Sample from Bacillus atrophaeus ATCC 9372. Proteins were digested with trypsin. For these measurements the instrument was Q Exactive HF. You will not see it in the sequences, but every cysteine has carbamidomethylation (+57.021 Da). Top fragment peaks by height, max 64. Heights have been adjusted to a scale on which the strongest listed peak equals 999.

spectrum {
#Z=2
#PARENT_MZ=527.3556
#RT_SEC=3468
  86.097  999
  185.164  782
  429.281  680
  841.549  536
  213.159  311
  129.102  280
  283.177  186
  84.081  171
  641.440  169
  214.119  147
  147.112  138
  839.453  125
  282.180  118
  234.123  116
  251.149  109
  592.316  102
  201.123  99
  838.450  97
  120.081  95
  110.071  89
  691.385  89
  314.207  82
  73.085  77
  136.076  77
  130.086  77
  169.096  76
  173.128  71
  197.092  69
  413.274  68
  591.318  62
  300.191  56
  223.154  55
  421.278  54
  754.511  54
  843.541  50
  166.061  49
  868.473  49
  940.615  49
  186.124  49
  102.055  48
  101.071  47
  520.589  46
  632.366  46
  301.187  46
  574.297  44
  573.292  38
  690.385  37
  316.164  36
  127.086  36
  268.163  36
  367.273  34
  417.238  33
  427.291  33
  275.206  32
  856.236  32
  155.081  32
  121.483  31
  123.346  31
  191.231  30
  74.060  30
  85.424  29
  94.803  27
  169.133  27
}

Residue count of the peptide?
Number of residues: 10.

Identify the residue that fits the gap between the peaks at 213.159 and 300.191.
The match is serine (S): gap 87.032, residue mass 87.032.

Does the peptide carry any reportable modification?
No modifications to list.

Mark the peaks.
y1 147.112; y2 275.206; y4 429.281; y7 754.511; y8 841.549; y8²⁺ 421.278; y9 940.615; b2 213.159; b3 300.191; b4 413.274; y1-H2O 129.102; y1-NH3 130.086; b3-H2O 282.180; a2 185.164; PG-CO internal 127.086; PG internal 155.081; SL-CO internal 173.128; GK internal 186.124; SL internal 201.123; PGK internal 283.177; SLL internal 314.207; immonium K-NH3 84.081; immonium L/I 86.097

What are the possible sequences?
IVSLLVPGKK
Assignment confidence: confident, 99%

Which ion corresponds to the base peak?
The peak at m/z 86.097 belongs to immonium L/I, i.e. the immonium ion of leucine or isoleucine.

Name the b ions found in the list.
b2, b3 and b4.

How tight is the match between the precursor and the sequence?
By calculation the m/z is 527.3552, which means an error of +0.8 ppm.